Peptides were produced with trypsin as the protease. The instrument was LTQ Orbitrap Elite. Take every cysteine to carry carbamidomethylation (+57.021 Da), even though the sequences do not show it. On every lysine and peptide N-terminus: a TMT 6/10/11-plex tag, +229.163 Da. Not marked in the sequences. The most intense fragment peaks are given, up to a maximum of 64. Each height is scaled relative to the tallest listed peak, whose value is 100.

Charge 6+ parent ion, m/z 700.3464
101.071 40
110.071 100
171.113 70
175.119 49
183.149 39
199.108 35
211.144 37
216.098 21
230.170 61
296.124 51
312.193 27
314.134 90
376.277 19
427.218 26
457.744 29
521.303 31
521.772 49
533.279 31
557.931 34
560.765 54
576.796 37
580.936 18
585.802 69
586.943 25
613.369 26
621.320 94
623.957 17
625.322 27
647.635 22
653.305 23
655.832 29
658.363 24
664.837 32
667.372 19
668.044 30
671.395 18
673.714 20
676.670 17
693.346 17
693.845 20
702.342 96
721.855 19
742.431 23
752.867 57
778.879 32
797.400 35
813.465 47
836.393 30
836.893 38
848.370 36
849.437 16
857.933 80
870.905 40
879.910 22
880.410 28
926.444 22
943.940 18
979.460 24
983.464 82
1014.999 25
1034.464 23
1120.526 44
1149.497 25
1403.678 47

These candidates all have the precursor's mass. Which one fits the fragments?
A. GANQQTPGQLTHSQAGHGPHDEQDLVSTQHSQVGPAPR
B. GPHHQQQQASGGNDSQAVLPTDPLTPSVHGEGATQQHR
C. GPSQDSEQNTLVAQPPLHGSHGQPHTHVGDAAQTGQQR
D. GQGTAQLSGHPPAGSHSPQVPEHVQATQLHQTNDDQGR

Selected: B, GPHHQQQQASGGNDSQAVLPTDPLTPSVHGEGATQQHR.

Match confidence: very high
Fragment ions: 110.071 Imm-H, 702.342 y_13^2, 621.320 b_9^2, 314.134 internal PTD, 983.464 y_9, 857.933 y_16^2, 171.113 internal AV, 585.802 b_8^2, 230.170 whole tag, 752.867 y_14^2, 560.765 y_10^2, 296.124 internal PTD-H2O, 175.119 y_1, 521.772 b_7^2, 1403.678 y_13, 1120.526 y_10, 101.071 Imm-Q, 870.905 b_15-H2O^2, 183.149 internal LP-CO, 836.893 b_14^2 iso1, 576.796 b_8-H2O^2, 211.144 internal LP, 199.108 internal PT, 797.400 y_7, 557.931 b_14^3, 778.879 b_13^2, 664.837 b_10^2, 521.303 b_3, 836.393 b_14^2, 457.744 b_6^2, 655.832 b_10-H2O^2, 880.410 b_15^2 iso1, 625.322 internal PTDPLT, 312.193 internal LPT, 427.218 internal LPTD, 586.943 b_15^3, 979.460 b_17^2, 658.363 b_4, 653.305 b_17^3, 926.444 y_8, 879.910 b_15^2, 216.098 internal SQ, 693.845 b_11^2 iso1, 721.855 b_12^2, 943.940 b_16^2, 676.670 y_19^3, 693.346 b_11^2